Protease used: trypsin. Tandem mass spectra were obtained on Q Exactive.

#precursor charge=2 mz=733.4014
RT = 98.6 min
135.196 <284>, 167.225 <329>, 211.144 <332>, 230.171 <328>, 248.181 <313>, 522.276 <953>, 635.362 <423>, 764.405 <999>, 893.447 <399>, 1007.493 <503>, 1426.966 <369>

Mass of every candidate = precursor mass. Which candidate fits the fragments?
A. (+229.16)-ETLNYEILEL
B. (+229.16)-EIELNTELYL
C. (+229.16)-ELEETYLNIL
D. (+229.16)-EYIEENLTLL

Option: D; peptide: (+229.16)-EYIEENLTLL. How many b and y ions match? 1 for A, 0 for B, 0 for C and 5 for D.

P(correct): 0.99
What each peak is: 764.405 b4, 522.276 b2, 1007.493 b6, 635.362 b3, 893.447 b5, 230.171 intact tag